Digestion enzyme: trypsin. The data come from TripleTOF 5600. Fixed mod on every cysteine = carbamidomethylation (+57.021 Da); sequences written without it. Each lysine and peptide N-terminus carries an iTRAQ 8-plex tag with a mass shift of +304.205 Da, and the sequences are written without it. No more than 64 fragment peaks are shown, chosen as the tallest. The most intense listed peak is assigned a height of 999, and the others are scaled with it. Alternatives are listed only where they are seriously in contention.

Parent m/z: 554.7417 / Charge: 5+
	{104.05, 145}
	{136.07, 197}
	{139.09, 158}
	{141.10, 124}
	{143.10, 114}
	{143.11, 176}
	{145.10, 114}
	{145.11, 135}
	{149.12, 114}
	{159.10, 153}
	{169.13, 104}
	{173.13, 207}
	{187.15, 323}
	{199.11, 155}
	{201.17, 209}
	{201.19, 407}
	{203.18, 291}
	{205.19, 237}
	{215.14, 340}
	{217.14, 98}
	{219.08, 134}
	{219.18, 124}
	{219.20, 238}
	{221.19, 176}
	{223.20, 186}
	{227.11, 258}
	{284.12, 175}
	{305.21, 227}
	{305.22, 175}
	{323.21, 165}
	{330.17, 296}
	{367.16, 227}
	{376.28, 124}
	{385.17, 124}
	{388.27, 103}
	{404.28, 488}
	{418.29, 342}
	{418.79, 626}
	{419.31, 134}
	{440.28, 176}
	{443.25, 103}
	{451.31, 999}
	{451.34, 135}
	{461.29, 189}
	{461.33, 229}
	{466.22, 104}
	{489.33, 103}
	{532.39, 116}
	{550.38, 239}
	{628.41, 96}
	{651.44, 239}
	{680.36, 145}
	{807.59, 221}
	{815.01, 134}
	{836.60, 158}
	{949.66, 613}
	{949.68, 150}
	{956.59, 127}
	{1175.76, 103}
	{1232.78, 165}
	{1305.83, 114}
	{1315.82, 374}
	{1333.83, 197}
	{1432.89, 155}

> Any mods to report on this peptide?
No.

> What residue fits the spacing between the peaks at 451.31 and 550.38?
Spacing 99.07 -> valine (V), residue mass 99.07.

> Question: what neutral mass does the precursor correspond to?
From (m/z − 1.00728) × 5 we get 2768.672 Da.

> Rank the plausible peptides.
VKIPEGTVLTLDMLTVK
Confidence in the match: 0.99

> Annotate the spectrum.
m/z 104.05: imm. M
m/z 284.12: internal PEG
m/z 376.28: a1
m/z 385.17: internal PEGT
m/z 404.28: b1
m/z 418.79: b2++
m/z 451.31: y1
m/z 550.38: y2
m/z 651.44: y3
m/z 815.01: b10-H2O++
m/z 949.66: b3
m/z 1175.76: b5
m/z 1232.78: b6
m/z 1305.83: a7
m/z 1315.82: b7-H2O
m/z 1333.83: b7
m/z 1432.89: b8

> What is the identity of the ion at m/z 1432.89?
At m/z 1432.89 the ion is b8, which denotes the first 8 residues (VKIPEGTV), charge 1+.

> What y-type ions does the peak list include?
y1, y2 and y3.

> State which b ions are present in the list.
b1, b2, b3, b5, b6, b7 and b8.

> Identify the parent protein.
AFP-like domain-containing protein (NANS, A0ABI7WSV0), residues 299 to 315.